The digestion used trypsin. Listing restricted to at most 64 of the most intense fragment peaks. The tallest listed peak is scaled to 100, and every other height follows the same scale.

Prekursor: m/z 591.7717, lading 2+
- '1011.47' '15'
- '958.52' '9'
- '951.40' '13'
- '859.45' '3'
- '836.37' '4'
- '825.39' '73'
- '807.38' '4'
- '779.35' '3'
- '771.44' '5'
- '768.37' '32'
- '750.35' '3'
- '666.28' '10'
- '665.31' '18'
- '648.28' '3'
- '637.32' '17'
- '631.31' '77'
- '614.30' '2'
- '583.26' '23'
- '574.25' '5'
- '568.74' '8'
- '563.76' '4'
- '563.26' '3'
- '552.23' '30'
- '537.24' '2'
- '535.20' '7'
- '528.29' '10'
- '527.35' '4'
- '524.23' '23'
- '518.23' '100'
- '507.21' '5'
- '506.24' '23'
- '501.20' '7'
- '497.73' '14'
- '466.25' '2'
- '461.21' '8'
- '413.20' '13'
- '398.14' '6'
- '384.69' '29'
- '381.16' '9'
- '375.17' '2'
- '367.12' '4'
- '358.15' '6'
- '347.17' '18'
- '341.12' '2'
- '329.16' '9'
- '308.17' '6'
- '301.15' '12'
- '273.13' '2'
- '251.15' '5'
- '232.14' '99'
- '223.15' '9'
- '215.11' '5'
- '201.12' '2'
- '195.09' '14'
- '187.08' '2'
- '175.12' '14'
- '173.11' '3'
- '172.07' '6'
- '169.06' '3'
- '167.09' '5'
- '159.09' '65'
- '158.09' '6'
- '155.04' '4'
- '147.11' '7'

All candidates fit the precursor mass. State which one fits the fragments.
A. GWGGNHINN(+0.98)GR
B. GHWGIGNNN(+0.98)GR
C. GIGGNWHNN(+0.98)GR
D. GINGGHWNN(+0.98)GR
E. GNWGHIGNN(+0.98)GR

The answer is E. Matched b and y ions per candidate: 10 for A, 9 for B, 7 for C, 7 for D and 19 for E.

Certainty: 99%
Fragment matches:
- 155.04: b2-NH3
- 158.09: y1-NH3
- 159.09: Imm-W
- 167.09: internal-GH-CO
- 172.07: b2
- 175.12: y1
- 195.09: internal-GH
- 215.11: y2-NH3
- 223.15: internal-HI-CO
- 232.14: y2
- 251.15: internal-HI
- 308.17: internal-GHI
- 329.16: y3-H2O
- 341.12: b3-NH3
- 347.17: y3
- 358.15: b3
- 381.16: internal-WGH
- 384.69: y7++
- 398.14: b4-NH3
- 413.20: y8++
- 461.21: y4
- 497.73: y9-NH3++
- 501.20: y5-NH3
- 506.24: y9++
- 518.23: y5
- 524.23: a5
- 535.20: b5-NH3
- 552.23: b5
- 563.26: y10++
- 583.26: p-NH3++
- 631.31: y6
- 637.32: a6
- 648.28: b6-NH3
- 665.31: b6
- 768.37: y7
- 825.39: y8
- 836.37: b8
- 951.40: b9
- 1011.47: y9